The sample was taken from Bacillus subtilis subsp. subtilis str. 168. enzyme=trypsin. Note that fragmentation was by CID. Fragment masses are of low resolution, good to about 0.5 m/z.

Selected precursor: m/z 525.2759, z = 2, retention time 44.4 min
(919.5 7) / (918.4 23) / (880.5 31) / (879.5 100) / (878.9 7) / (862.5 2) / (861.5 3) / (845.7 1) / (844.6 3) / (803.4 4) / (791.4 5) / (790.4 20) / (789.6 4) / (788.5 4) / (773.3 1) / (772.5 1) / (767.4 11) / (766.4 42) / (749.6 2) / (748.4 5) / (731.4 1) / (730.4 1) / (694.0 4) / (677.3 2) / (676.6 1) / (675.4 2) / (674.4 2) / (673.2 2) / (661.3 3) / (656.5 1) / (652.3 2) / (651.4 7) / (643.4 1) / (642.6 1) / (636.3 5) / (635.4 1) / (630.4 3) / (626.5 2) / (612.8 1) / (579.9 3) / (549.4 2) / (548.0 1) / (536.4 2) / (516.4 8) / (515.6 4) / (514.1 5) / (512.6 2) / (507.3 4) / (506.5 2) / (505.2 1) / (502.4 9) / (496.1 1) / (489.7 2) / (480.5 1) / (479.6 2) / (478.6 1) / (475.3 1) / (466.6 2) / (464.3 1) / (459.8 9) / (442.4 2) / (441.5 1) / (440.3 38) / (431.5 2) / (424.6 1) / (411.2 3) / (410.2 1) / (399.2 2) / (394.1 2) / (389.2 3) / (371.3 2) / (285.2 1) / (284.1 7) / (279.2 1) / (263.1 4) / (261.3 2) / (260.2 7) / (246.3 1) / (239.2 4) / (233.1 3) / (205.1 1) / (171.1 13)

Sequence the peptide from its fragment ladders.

Taking the precursor at m/z 525.2759 with its charge of 2+, we get a neutral mass of 1048.537 Da.

y ladder from the C-terminus, baseline water + proton = 19.018:
y2 260.2: +241.2 = a gap that could be K/Q + L/I
y3 389.2: +129.0 = E
y4 536.4: +147.2 = F
y5 651.4: +115.0 = D
y6 766.4: +115.0 = D
y7 879.5: +113.1 = L/I
MH+ - last y ion: 170.0 = a gap that could be A + V, or G + L/I

b series read N-terminus first; origin at a proton (1.007):
b2 171.1: +170.1 = a gap that could be A + V, or G + L/I
b3 284.1: +113.0 = L/I
b4 399.2: +115.1 = D
b5 514.1: +114.9 = D
b6 661.3: +147.2 = F
b7 790.4: +129.1 = E
b8 918.4: +128.0 = K/Q
What is left from the last b ion to MH+ less water: 113.1 = L/I

What the steps support is {170.1}LDDFE(K/Q)L; they leave the rest open. Mass does not tell L from I, so L stands for either.

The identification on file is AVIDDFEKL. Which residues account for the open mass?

170.1: AV, 170.106 by calculation
The whole peptide comes to 1048.544 Da, against 1048.537 measured.

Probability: 0.99
What each peak is: b2 = 171.1, y2 = 260.2, b3 = 284.1, y3 = 389.2, b4 = 399.2, y7^2 = 440.3, b8^2 = 459.8, b5 = 514.1, y4 = 536.4, y5 = 651.4, y5 13C = 652.3, b6 = 661.3, y6-H2O = 748.4, y6-H2O 13C = 749.6, y6 = 766.4, y6 13C = 767.4, b7 = 790.4, b7 13C = 791.4, y7-H2O = 861.5, y7 = 879.5, y7 13C = 880.5, b8 = 918.4, b8 13C = 919.5